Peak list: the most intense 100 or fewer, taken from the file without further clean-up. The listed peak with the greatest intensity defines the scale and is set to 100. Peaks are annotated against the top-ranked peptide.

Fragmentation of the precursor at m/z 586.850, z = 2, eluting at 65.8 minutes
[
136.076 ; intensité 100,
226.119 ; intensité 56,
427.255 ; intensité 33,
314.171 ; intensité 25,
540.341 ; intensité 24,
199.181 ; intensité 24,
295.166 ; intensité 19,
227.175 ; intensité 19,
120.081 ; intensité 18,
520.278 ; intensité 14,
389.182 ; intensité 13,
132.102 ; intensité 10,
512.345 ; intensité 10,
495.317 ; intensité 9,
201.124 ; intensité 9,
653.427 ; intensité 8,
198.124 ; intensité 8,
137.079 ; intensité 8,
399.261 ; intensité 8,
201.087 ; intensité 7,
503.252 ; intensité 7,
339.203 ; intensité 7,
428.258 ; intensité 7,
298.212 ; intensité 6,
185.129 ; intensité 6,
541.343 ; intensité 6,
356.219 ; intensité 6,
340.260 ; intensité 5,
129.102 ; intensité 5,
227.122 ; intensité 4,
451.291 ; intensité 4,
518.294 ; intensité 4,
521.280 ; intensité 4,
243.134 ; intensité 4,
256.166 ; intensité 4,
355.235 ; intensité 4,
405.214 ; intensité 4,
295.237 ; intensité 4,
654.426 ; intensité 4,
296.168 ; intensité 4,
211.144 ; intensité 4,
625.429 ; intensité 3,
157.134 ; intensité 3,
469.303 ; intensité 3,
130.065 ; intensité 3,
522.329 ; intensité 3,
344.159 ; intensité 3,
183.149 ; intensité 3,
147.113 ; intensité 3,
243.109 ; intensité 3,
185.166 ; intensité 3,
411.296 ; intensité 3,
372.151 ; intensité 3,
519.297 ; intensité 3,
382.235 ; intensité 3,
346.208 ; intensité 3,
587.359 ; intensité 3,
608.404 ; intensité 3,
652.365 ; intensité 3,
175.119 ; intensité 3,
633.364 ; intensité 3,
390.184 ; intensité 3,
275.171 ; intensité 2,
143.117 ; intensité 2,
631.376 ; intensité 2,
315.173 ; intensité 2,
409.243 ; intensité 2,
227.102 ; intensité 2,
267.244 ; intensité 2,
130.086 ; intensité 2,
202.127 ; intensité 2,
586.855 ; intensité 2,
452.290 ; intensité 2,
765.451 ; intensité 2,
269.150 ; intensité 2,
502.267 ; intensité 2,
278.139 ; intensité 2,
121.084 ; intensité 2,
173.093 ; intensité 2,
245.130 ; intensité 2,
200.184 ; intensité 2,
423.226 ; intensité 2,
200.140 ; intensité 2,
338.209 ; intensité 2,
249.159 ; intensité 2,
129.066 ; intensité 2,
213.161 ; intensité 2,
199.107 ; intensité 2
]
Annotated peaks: y1 147.11, y3 423.23, y4 520.28, y5 633.36, y7++ 409.24, y9++ 522.33, b2 243.13, b3 356.22, b4 427.26, b5 540.34, b6 653.43, y1-H2O 129.10, y1-NH3 130.09, y3-H2O 405.21, y4-H2O 502.27, y4-NH3 503.25, b3-H2O 338.21, a4 399.26, a5 512.35, a6 625.43, p++ 586.86, internal IIA 298.21, internal IIAI 411.30, immonium F 120.08, immonium F isotope 121.08, b4 isotope 428.26, y4 isotope 521.28, b5 isotope 541.34, p++ isotope 587.36, b6 isotope 654.43
ID: EIIAIIPFEK
Probability: 65%
Next best: EIIAIPIFEK [10%]
The order of two neighbouring residues is in doubt.
Neutral mass: 1171.685 Da
Likely co-fragmented peptide: DINQEVYNFLATAGAK [z=3] - y3 275.17, y4 346.21, y6 518.29, y7 631.38

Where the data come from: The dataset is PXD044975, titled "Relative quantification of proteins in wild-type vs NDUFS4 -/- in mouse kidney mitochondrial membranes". Sample source (organism): Mus musculus. Sample conditions: material: kidney mitochondrial membranes; genotype: wild type; health: healthy; time: age 4-5 weeks. The digestion used trypsin. MS instrument: Q Exactive HF | fragmentation: HCD.